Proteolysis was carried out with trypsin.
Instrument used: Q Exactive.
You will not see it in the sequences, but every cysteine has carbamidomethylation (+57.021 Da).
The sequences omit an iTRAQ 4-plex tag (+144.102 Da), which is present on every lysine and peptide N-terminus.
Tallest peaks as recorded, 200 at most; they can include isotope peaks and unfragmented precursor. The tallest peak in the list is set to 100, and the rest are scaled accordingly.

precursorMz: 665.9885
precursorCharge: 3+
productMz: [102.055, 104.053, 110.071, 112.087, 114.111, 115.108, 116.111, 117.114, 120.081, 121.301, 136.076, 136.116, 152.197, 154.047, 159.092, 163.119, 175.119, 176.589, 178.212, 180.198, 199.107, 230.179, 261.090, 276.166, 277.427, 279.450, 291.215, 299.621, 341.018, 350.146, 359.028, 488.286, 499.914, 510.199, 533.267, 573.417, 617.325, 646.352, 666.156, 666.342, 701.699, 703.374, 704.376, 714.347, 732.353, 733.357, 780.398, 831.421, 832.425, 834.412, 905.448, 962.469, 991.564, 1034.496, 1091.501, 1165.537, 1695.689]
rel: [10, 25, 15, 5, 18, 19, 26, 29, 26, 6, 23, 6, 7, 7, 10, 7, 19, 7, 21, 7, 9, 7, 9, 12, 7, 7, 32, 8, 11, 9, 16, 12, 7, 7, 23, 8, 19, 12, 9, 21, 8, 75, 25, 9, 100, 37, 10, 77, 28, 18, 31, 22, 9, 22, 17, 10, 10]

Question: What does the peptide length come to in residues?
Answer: The peptide has 16 residues.

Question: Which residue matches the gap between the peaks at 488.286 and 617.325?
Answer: The gap comes to 129.039. The residue that fits is glutamate (E), residue mass 129.043.

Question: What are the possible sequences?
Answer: TLEEDVMEAMGIQETR, very strong, 99%

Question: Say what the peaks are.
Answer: 175.119 y1 +R | 276.166 y2 +T | 533.267 y4 +QE | 646.352 y5 +I | 703.374 y6 +G | 834.412 y7 +M | 905.448 y8 +A | 1034.496 y9 +E | 1165.537 y10 +M | 488.286 b3 +TLE | 617.325 b4 +E | 732.353 b5 +D | 831.421 b6 +V | 962.469 b7 +M | 1091.501 b8 +E | 714.347 b5-H2O | 261.090 internal-ME | 102.055 imm E | 104.053 imm M | 112.087 imm R-NH3 | 114.111 reporter ion | 115.108 reporter ion | 116.111 reporter ion | 117.114 reporter ion | 704.376 y6 iso1 | 733.357 b5 iso1 | 832.425 b6 iso1